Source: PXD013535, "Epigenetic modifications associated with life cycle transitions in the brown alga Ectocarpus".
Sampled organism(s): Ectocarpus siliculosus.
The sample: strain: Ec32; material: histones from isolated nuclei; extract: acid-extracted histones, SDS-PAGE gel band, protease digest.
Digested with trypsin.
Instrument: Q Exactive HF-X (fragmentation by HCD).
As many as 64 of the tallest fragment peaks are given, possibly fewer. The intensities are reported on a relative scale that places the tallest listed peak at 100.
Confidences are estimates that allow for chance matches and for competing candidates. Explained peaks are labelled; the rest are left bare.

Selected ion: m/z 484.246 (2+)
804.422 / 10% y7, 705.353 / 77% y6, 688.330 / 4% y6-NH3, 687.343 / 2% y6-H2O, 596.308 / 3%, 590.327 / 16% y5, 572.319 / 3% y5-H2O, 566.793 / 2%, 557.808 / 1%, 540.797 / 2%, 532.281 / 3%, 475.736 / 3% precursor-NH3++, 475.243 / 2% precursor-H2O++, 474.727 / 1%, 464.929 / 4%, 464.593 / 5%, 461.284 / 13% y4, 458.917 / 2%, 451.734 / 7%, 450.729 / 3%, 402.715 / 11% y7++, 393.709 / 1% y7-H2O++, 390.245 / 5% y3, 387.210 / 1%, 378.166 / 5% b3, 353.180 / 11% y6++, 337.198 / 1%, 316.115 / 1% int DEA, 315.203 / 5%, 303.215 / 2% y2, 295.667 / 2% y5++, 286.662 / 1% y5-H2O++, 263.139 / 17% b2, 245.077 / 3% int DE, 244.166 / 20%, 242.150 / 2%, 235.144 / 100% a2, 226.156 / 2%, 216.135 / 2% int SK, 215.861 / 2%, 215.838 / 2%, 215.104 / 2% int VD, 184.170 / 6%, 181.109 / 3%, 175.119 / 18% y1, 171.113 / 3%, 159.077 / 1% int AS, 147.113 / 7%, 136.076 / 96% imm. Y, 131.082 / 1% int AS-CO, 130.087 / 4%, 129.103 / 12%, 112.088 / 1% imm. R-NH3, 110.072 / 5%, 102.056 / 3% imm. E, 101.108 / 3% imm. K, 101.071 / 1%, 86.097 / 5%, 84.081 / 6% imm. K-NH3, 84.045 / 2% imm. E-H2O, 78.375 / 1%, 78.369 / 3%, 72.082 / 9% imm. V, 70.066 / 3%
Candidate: YVDEASKR [very high]
Modified residues: none
Chemical formula: C41H66N12O15
Monoisotopic mass: 966.4771 Da
Intensity explained: 78%
From protein: 40S ribosomal protein S16 (Esi_0188_0002, D7FPA4)
Location: 99-106
Organism: Ectocarpus siliculosus